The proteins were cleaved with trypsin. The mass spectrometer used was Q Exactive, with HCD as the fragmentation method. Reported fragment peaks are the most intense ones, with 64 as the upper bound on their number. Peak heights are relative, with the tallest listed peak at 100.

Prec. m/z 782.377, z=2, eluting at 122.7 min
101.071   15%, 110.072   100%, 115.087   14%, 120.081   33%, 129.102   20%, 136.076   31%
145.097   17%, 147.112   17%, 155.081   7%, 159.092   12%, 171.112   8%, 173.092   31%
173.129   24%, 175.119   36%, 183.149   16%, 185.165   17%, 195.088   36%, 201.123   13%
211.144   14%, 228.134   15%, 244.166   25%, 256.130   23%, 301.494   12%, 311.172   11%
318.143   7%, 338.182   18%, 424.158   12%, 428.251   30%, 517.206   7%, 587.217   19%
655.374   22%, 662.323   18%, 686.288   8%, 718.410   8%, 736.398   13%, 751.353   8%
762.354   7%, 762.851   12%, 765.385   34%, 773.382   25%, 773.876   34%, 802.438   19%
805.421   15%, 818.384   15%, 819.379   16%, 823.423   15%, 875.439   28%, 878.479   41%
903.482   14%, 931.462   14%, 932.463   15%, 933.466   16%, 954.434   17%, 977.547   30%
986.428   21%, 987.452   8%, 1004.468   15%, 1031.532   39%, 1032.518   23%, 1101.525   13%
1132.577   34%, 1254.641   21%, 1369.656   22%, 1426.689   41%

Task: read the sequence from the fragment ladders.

Precursor m/z 782.377 at 2+ works out to 1562.739 Da neutral mass.

Starting from water plus a proton (19.018), the y series reads from the C-terminus:
y1 175.119: +156.101 = R
y ion 765.385: +590.266 = a gap that this step does not resolve
y ion 878.479: +113.094 = L/I
y ion 977.547: +99.068 = V
y ion 1254.641: +277.094 = tentatively N + Y, order unknown
y ion 1369.656: +115.015 = D
y ion 1426.689: +57.033 = G
End of the y ladder to MH+: 137.06 = H

b ladder from the N-terminus, baseline proton = 1.007:
b2 195.088: +194.081 = tentatively G + H, order unknown
b4 424.158: +229.070 = tentatively D + N, order unknown
b5 587.217: +163.059 = Y
b6 686.288: +99.071 = V

Joining the ladders at b 424.158 and y 1254.641: 114.05 = N

Putting the steps together: HGDNYVL[590.266]R. This is not a full sequence. Any L could be I.

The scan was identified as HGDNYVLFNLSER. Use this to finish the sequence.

FNLSE weighs 590.270, for the gap of 590.266.
The peptide's calculated mass is 1562.748 Da.

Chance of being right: 0.90
Interpreted peaks: 110.07 imm(H); 120.08 imm(F); 136.08 imm(Y); 175.12 y1; 195.09 b2; 424.16 b4; 587.22 b5; 686.29 b6; 765.39 y6; 773.38 precursor-H2O^2; 773.88 precursor-NH3^2; 878.48 y7; 977.55 y8; 1254.64 y10; 1369.66 y11; 1426.69 y12